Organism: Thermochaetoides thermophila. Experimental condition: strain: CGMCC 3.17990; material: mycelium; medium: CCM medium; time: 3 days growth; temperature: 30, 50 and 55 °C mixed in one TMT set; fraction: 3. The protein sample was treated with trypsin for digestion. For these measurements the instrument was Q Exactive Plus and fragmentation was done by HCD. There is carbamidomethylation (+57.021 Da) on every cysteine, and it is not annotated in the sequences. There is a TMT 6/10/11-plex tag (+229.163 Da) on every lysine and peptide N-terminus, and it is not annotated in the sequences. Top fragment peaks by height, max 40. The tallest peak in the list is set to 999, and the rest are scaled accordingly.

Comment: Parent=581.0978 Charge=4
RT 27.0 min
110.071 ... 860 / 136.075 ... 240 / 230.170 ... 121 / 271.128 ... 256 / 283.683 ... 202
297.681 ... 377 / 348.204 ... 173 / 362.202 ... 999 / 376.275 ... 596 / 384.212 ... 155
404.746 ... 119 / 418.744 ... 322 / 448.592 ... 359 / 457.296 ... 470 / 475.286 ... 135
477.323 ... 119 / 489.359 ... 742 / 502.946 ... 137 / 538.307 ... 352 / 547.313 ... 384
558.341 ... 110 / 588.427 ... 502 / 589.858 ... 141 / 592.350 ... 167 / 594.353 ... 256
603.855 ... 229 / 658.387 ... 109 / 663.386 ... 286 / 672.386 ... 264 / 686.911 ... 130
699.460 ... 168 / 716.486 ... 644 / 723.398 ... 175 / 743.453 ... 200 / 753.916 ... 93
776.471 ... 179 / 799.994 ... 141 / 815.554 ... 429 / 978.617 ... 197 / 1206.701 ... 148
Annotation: 110.071 [H immonium], 136.075 [Y immonium], 230.170 [intact tag], 297.681 [b3²⁺], 362.202 [b4²⁺], 376.275 [y1], 418.744 [b5²⁺], 448.592 [b10³⁺], 457.296 [b2], 475.286 [b6²⁺], 489.359 [y2], 502.946 [b11³⁺], 538.307 [b8-H2O²⁺], 547.313 [b8²⁺], 558.341 [y7²⁺], 588.427 [y3], 594.353 [b3], 603.855 [b9²⁺], 672.386 [b10²⁺], 686.911 [y10²⁺], 699.460 [y4-NH3], 716.486 [y4], 723.398 [b4], 743.453 [y11²⁺], 753.916 [b11²⁺], 799.994 [y12²⁺], 815.554 [y5], 978.617 [y6], 1206.701 [b9]
Candidates, best first:
* VQHEILSGLHYVQVIK (confidence 99%)
PTMs: only the fixed ones
Molecular formula: C102[13C]8H179N25[15N]2O27
Monoisotopic mass: 2320.3673 Da
Mass error: -2.2 ppm
Matched intensity: 84%
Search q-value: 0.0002
From protein: Rho GDP-dissociation inhibitor-like protein (CTHT_0036910, G0S7N0)
Protein positions: 136-151
Organism: Chaetomium thermophilum
Neutral mass: 2320.362 Da
Residues the ladder does not order: V1-Q2, S7-G8